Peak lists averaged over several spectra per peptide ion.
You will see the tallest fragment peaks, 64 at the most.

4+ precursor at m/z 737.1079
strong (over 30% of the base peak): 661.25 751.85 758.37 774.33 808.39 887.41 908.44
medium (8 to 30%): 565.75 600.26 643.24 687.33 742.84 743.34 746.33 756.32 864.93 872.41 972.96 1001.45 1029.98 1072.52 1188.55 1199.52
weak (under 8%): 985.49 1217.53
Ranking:
1) GHSYSEIINESLIESVDSLNPFMHAR: 99%
Modifications: none; Cleavages seen: 13 of 25; Stretches of unproven order: G1-E6, S15-D17, P21-R26
Matched peaks:
mz,ion
565.75,b(10)++
600.26,b(11)-H2O++
643.24,b(6)-H2O
661.25,b(6)
687.33,y(12)++
742.84,y(13)-H2O++
743.34,y(13)-H2O++ 13C
746.33,a(7)
751.85,y(13)++
756.32,b(7)-H2O
758.37,y(6)
774.33,b(7)
808.39,y(14)++
864.93,y(15)++
872.41,y(7)
887.41,b(8)
908.44,y(16)++
972.96,y(17)++
985.49,y(8)
1001.45,b(9)
1029.98,y(18)++
1072.52,y(9)
1199.52,b(11)-H2O
1217.53,b(11)

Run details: Sample organism: Zea mays. Tandem mass spectra were obtained by CID.